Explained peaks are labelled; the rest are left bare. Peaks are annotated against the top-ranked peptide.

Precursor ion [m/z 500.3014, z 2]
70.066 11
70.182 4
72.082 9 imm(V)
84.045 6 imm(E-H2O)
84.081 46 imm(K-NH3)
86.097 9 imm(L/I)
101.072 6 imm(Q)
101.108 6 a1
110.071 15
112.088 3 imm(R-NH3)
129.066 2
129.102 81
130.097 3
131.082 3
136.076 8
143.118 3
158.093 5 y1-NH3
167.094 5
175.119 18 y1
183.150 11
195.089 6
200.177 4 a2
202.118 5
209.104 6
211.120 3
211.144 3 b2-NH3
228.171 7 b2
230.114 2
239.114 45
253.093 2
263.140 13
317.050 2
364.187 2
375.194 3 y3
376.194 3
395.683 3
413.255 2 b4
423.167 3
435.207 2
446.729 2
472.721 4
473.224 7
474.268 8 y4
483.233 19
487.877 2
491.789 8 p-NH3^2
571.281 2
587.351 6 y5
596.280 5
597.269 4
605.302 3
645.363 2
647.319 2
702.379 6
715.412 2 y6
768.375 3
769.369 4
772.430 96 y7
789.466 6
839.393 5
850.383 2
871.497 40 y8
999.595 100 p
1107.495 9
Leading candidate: KVGQLVAER (very strong, 99%)
PTMs: none; Elemental formula: C43H78N14O13; Monoisotopic mass: 998.5873 Da; Intensity explained: 54%; Cleavages seen: 7 of 8; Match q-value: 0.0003; From protein: Large ribosomal subunit protein uL18 (rplR, Q9HWF1); Taxon: Pseudomonas aeruginosa

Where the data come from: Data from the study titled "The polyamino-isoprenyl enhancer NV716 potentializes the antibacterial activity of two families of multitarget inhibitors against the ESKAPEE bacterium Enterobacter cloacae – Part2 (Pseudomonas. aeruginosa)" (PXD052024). Material from Pseudomonas aeruginosa BWHPSA046 was analysed. Conditions of this sample: strain: PAO1; material: total cell lysate; extract: streptavidin enrichment of desthiobiotin-clicked proteins. Protease: trypsin. The instrument used was Q Exactive Plus. These are deconvoluted peaks, so an ion of higher charge, the precursor included, can appear at its 1+ m/z.